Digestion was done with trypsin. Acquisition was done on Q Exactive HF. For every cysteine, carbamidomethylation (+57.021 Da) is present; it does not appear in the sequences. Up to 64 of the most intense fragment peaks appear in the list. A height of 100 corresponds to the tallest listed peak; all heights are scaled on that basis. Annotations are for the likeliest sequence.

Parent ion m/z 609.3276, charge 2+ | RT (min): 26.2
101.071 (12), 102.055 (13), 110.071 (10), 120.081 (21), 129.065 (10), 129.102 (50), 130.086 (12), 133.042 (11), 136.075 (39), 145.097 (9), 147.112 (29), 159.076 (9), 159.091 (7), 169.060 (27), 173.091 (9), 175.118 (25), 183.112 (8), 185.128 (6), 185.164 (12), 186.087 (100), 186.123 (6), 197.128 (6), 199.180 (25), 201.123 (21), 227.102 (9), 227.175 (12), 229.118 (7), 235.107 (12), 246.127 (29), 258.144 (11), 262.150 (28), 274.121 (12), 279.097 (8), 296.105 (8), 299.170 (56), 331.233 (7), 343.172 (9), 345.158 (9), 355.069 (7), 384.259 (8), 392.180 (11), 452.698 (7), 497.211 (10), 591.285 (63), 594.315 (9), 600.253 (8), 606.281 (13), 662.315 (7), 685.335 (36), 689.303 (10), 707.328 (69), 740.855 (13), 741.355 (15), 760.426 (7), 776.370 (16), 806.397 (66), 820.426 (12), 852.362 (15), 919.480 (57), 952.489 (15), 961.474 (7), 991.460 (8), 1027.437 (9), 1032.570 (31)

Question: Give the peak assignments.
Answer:
  175.12 y(1)+ +R
  262.15 y(2)+ +S
  606.28 y(5)+ +TQD
  707.33 y(6)+ +T
  806.40 y(7)+ +V
  919.48 y(8)+ +L
  1032.57 y(9)+ +I
  186.09 b(2)+ +GQ
  299.17 b(3)+ +I
  169.06 b(2)-NH3+
  101.07 immonium Q

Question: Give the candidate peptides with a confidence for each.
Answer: GQILVTTQDSR
Match confidence: 0.99

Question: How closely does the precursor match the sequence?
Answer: The calculated value is m/z 609.3279, and the resulting error is -0.4 ppm.

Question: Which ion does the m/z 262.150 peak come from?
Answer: At m/z 262.150 the ion is y(2)+, which denotes the last 2 residues (SR), charge 1+.